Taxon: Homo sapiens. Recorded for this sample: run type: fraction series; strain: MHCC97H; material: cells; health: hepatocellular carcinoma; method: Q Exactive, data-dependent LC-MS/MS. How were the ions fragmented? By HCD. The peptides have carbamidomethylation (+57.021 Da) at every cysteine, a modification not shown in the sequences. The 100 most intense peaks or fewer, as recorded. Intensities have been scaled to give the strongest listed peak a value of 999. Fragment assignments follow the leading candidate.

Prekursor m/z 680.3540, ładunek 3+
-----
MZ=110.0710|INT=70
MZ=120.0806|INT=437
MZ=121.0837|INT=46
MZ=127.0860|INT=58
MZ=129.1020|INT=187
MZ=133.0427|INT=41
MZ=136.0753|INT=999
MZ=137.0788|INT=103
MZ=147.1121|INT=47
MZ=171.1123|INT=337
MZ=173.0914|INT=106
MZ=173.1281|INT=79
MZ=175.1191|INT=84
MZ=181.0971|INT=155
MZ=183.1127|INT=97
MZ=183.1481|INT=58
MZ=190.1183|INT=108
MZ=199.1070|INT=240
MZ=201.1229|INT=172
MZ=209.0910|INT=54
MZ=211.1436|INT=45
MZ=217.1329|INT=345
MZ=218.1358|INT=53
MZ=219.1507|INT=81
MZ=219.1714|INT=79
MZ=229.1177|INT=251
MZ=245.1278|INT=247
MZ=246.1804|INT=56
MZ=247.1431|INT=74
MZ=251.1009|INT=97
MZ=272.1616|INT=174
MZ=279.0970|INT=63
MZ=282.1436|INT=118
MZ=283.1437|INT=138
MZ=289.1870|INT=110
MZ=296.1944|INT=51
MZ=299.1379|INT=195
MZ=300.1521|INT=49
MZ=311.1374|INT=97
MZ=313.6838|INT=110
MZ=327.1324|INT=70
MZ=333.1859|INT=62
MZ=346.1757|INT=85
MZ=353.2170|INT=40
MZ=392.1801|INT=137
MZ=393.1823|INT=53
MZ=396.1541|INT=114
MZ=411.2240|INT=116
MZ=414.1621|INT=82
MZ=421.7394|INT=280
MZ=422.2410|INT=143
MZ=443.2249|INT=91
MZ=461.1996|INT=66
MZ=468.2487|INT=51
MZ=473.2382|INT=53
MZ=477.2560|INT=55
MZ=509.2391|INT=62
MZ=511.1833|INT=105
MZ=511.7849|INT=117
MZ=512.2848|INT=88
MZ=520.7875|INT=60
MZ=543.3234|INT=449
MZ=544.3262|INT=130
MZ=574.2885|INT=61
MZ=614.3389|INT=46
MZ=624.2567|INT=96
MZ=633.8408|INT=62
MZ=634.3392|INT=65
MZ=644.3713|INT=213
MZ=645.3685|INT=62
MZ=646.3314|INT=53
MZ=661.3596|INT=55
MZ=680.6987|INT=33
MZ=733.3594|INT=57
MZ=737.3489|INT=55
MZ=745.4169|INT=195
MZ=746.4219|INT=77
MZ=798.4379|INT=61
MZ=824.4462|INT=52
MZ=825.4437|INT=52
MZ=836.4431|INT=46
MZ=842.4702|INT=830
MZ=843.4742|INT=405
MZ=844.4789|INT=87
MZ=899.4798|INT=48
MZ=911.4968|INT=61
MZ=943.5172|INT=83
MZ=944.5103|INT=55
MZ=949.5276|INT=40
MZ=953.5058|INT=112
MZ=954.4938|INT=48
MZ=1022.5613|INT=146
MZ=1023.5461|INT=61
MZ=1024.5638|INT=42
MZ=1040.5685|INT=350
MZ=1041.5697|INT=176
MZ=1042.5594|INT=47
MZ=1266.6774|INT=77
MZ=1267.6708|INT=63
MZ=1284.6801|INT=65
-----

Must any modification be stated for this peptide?
No.

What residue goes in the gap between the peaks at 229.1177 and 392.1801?
They sit 163.0624 apart, and that matches tyrosine (Y) (residue mass 163.0633).

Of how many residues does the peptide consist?
A total of 18 residues.

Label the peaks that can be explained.
y1 175.1191 | y3 333.1859 | y5 543.3234 | y5^2 272.1616 | y6 644.3713 | y7 745.4169 | y8 842.4702 | y8^2 421.7394 | y9 943.5172 | y10 1040.5685 | y10^2 520.7875 | y12 1284.6801 | y15^2 824.4462 | b2 229.1177 | b3 392.1801 | y6-18^2 313.6838 | y10-18 1022.5613 | y10-17 1023.5461 | y10-18^2 511.7849 | y12-18 1266.6774 | y12-18^2 633.8408 | y12-17^2 634.3392 | b5-18 624.2567 | b6-18 737.3489 | a2 201.1229 | internal PT-28 171.1123 | internal PT-18 181.0971 | internal IP-28 183.1481 | internal PT 199.1070 | internal IP 211.1436 | internal PF-28 217.1329 | internal PF 245.1278 | internal YS 251.1009 | internal DY 279.0970 | internal TPT-18 282.1436 | internal YY-28 299.1379 | internal TPT 300.1521 | internal YY 327.1324 | internal FPT 346.1757 | internal YYS-18 396.1541 | internal YYS 414.1621 | internal PFPT 443.2249 | imm. F 120.0806 | imm. Y 136.0753 | imm. F isotope 121.0837 | imm. Y isotope 137.0788 | internal PF-28 isotope 218.1358 | b3 isotope 393.1823 | y8^2 isotope 422.2410 | y10-18^2 isotope 512.2848 | y5 isotope 544.3262 | y6 isotope 645.3685 | y7 isotope 746.4219 | y8 isotope 843.4742 | y8 2nd isotope 844.4789 | y10 isotope 1041.5697 | y12-18 isotope 1267.6708

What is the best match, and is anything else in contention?
1. LDYYSIPFPTPTTPLTGR [0.99]

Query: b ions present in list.
b2 and b3.